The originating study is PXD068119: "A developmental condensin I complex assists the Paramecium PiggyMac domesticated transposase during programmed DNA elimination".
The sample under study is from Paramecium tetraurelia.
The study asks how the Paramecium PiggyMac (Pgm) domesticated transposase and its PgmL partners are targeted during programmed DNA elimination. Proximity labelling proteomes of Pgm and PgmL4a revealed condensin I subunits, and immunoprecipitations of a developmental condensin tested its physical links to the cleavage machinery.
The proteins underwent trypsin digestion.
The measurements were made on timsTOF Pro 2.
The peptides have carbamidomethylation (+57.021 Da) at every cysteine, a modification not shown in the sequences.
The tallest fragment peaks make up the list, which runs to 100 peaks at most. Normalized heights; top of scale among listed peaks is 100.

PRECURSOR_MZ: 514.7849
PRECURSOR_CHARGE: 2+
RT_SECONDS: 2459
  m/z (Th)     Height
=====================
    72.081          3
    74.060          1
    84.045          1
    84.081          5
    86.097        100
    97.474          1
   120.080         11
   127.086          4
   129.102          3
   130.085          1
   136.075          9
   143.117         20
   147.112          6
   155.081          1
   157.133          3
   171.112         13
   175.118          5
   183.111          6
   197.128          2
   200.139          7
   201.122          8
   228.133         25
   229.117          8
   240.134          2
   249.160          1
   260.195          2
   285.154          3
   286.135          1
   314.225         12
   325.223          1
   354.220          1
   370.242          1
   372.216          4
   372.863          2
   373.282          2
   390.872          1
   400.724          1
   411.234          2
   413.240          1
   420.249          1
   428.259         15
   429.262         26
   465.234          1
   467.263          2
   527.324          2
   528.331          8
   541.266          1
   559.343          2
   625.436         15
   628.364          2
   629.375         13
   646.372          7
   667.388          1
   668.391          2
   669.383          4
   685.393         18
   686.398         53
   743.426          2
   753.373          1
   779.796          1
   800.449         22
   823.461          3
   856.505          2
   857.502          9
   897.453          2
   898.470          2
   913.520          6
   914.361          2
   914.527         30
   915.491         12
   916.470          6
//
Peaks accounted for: 147.112 -> y1 +K; 260.195 -> y2 +I; 373.282 -> y3 +I; 559.343 -> y5 +AD; 646.372 -> y6 +S; 743.426 -> y7 +P; 372.216 -> y7(2+); 800.449 -> y8 +G; 400.724 -> y8(2+); 915.491 -> y9 +D; 229.117 -> b2 +LD; 286.135 -> b3 +G; 541.266 -> b6 +PSA; 129.102 -> y1-H2O; 130.085 -> y1-NH3; 628.364 -> y6-H2O; 897.453 -> y9-H2O; 201.122 -> a2; 413.240 -> int(ADII); 84.081 -> imm(K-NH3); 86.097 -> imm(L/I)
Possible peptides:
1. LDGPSADIIK - 99%
PTMs: none
Calculated monoisotopic mass: 1027.5550 Da
Error: +0.3 ppm
Bonds covered: 9 of 9
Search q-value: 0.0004
Precursor neutral mass: 1027.555 Da
Residues the ladder does not order: none